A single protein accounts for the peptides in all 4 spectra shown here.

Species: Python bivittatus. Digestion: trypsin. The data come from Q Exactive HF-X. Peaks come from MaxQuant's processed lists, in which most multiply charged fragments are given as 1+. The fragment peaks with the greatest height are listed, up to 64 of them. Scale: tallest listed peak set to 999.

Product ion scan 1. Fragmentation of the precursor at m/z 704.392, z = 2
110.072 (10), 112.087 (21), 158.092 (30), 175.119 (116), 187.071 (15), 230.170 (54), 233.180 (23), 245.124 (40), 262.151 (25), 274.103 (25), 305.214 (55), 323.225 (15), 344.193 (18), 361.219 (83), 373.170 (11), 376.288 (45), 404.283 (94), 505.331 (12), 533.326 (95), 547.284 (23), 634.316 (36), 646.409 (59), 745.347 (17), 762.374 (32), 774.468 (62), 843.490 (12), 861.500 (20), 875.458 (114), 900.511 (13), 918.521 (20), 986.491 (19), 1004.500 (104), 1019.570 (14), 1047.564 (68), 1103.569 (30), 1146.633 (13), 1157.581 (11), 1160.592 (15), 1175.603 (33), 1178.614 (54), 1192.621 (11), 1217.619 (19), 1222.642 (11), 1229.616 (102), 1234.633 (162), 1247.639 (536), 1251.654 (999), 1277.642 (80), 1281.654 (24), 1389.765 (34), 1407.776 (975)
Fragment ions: 112.087 is imm(R-17), 158.092 is y1-17, 175.119 is y1, 245.124 is y2-17, 262.151 is y2, 274.103 is internal-SGE, 305.214 is tag ion, 344.193 is y3-17, 361.219 is y3, 373.170 is internal-SGEV, 376.288 is a1, 404.283 is b1, 505.331 is a2, 533.326 is b2, 547.284 is y5, 634.316 is y6, 646.409 is b3, 745.347 is y7-17, 762.374 is y7, 774.468 is b4, 843.490 is b5-18, 861.500 is b5, 875.458 is y8, 900.511 is b6-18, 918.521 is b6, 986.491 is y9-18, 1004.500 is y9, 1019.570 is a7, 1047.564 is b7, 1146.633 is b8, 1407.776 is precursor
Best match: (tmtpro)-VEIQSGEVSR (99%)

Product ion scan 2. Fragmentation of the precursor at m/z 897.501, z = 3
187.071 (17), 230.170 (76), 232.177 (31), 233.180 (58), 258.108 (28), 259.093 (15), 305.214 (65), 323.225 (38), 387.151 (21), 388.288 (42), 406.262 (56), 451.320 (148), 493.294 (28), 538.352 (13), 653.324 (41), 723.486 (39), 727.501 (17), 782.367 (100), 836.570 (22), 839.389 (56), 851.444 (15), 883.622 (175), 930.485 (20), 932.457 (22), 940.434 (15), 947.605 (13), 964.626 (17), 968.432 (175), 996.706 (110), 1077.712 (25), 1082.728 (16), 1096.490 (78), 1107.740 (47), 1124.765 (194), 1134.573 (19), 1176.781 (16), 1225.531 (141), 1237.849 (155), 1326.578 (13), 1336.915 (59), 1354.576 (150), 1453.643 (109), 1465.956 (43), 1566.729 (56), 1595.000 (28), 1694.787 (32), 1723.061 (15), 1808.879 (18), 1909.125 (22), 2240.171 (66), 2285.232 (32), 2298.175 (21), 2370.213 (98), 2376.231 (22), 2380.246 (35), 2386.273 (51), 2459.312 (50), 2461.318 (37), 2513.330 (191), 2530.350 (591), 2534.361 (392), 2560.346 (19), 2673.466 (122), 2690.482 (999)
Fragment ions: 305.214 is tag ion, 387.151 is internal-EQE, 406.262 is b1, 451.320 is y1, 493.294 is b2, 653.324 is b3, 782.367 is b4, 839.389 is b5, 883.622 is y2, 940.434 is a6, 968.432 is b6, 996.706 is y3, 1096.490 is b7, 1107.740 is y4-17, 1124.765 is y4, 1225.531 is b8, 1237.849 is y5, 1326.578 is a9, 1336.915 is y6, 1354.576 is b9, 1453.643 is b10, 1465.956 is y7, 1566.729 is b11, 1595.000 is y8, 1694.787 is b12, 1723.061 is y9, 1909.125 is y11, 2240.171 is b14, 2285.232 is y14, 2690.482 is precursor
Best match: (tmtpro)-TSC(cam)EGEQEEVIQIK(tmtpro)K(tmtpro) (99%)

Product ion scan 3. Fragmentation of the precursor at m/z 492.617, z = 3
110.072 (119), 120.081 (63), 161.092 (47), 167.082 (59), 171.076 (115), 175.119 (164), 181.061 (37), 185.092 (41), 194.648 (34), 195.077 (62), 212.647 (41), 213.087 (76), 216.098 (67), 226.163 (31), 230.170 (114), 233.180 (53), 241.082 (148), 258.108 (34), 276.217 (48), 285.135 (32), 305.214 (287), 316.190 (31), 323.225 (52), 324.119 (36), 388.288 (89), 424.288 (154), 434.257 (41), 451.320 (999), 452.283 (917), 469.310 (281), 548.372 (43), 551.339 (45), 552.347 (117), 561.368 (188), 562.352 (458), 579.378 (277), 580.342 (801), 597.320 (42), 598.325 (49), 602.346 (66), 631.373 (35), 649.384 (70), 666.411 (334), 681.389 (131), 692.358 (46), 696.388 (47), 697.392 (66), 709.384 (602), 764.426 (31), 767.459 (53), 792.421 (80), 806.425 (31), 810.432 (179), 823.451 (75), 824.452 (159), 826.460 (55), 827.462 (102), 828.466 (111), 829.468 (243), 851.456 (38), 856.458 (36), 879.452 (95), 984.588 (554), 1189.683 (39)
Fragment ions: 120.081 is imm(F), 216.098 is internal-SQ, 226.163 is y1^2, 258.108 is internal-QE, 305.214 is tag ion, 424.288 is a1, 451.320 is y1, 452.283 is b1, 552.347 is a2, 561.368 is y2-18, 579.378 is y2, 580.342 is b2, 649.384 is y3-17, 666.411 is y3, 681.389 is a3, 692.358 is b3-17, 709.384 is b3, 767.459 is y4, 792.421 is b4-18, 810.432 is b4, 879.452 is b5-18
Best match: (tmtpro)-FQETSQK(tmtpro) (99%)

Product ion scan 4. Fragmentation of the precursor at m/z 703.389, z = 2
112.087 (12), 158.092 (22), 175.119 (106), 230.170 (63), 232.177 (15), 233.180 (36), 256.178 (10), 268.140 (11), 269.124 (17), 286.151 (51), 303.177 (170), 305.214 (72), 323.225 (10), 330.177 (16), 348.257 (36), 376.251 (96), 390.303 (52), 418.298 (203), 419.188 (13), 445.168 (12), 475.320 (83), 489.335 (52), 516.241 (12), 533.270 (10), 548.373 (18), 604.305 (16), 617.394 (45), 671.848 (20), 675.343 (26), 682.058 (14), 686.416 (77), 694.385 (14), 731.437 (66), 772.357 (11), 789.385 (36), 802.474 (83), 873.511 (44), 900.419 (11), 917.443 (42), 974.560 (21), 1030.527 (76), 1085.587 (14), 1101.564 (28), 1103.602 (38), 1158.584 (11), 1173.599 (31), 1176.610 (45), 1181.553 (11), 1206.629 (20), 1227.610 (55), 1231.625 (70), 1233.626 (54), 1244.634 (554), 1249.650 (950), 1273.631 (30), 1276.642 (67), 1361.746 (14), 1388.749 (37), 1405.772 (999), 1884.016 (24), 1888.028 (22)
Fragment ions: 112.087 is imm(R-17), 158.092 is y1-17, 175.119 is y1, 286.151 is y2-17, 303.177 is y2, 305.214 is tag ion, 348.257 is a1, 376.251 is b1, 489.335 is b2, 516.241 is y4-17, 533.270 is y4, 604.305 is y5, 617.394 is b3, 675.343 is y6, 694.385 is precursor-18^2, 731.437 is b4, 772.357 is y7-17, 789.385 is y7, 802.474 is b5, 873.511 is b6, 900.419 is y8-17, 917.443 is y8, 974.560 is b7, 1030.527 is y9, 1085.587 is b8-18, 1103.602 is b8, 1405.772 is precursor
Best match: (tmtpro)-ALQNAATEQR (99%)

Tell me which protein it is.
Xin actin-binding repeat-containing protein 1-like (LOC103065898, A0A9F5MTW9).